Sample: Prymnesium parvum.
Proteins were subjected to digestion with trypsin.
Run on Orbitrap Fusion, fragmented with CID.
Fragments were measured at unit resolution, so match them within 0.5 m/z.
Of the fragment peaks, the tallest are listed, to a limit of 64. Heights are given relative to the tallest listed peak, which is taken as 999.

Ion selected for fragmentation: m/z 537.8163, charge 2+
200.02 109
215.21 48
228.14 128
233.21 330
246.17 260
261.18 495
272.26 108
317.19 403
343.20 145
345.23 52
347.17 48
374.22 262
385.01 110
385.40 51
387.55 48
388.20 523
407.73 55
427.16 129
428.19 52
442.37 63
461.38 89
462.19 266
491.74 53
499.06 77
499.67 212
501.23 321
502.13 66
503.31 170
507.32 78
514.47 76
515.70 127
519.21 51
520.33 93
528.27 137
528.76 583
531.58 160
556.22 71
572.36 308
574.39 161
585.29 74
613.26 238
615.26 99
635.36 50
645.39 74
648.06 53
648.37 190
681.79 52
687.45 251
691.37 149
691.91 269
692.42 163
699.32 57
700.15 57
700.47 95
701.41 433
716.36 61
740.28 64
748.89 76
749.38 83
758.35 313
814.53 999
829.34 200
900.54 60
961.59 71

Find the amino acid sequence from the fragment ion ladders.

Given a precursor m/z of 537.8163 and a charge of 2+, the neutral mass equals 1073.618 Da.

Stepping through the y ions from the C-terminus, beginning from water plus a proton (19.018):
y2 246.17: +227.15 = maybe A + R, or K/Q + V, or L/I + N; order not shown
y3 317.19: +71.02 = A
y4 388.20: +71.01 = A
y5 501.23: +113.03 = L/I
y6 572.36: +71.13 = A
y7 701.41: +129.05 = E
y8 814.53: +113.12 = L/I
y9 961.59: +147.06 = F
From the end of the y ladder to the whole peptide (MH+): 113.04 = L/I

In the b series, reading runs from the N-terminus and begins at a proton (1.007):
b2 261.18: +260.17 = maybe E + M, or F + L/I, or L/I + M(+15.99), or P + Y; order not shown
b3 374.22: +113.04 = L/I
b4 503.31: +129.09 = E
b5 574.39: +71.08 = A
b6 687.45: +113.06 = L/I
b7 758.35: +70.90 = A
b9 900.54: +142.19 = possibly A + A
The whole peptide (MH+ - H2O) lies 156.07 above the last b ion, matching R

From b 900.54, y 246.17 and the neutral mass: 71.08 = A

Peptide: LFLEALAAAR | calculated mass: 1073.623 Da. The mass differences alone cannot distinguish L from I.

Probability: 0.99
Fragment ions: 228.14 y2-H2O; 233.21 a2; 246.17 y2; 261.18 b2; 317.19 y3; 374.22 b3; 388.20 y4; 407.73 y8²⁺; 501.23 y5; 502.13 y5 13C; 503.31 b4; 528.76 precursor-H2O²⁺; 572.36 y6; 574.39 b5; 687.45 b6; 701.41 y7; 758.35 b7; 814.53 y8; 900.54 b9; 961.59 y9